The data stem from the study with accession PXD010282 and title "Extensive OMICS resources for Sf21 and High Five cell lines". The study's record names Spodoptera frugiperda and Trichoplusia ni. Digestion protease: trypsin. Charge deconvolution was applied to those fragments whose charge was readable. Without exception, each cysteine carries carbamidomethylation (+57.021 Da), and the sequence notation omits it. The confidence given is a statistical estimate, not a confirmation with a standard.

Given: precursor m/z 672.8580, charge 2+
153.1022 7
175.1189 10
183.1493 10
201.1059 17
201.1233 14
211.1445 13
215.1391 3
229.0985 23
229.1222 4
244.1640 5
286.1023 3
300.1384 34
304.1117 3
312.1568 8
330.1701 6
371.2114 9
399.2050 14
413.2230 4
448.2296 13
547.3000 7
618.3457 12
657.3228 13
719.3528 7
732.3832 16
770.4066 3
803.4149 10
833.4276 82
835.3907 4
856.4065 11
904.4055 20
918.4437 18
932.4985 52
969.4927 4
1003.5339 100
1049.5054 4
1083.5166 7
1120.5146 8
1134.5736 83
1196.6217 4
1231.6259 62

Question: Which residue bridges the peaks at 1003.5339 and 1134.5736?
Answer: The residue matching the gap of 131.0397 is methionine (M), residue mass 131.0405.

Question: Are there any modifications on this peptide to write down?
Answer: No, none to report.

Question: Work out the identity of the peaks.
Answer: 175.1189 -> y(1), 183.1493 -> a(2), 201.1233 -> VT internal, 211.1445 -> b(2), 300.1384 -> PMA internal, 399.2050 -> PMAV internal, 413.2230 -> b(4), 448.2296 -> y(3), 547.3000 -> y(4), 732.3832 -> y(6), 833.4276 -> y(7), 932.4985 -> y(8), 1003.5339 -> y(9), 1134.5736 -> y(10), 1231.6259 -> y(11)

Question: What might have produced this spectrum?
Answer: IPMAVTNAVSWR
Match confidence: 99%

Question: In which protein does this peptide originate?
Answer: SFRICE_022899 (SFRICE_022899, A0A2H1VVJ9, Spodoptera frugiperda), residues 161 to 172 (shared; other genes: 2).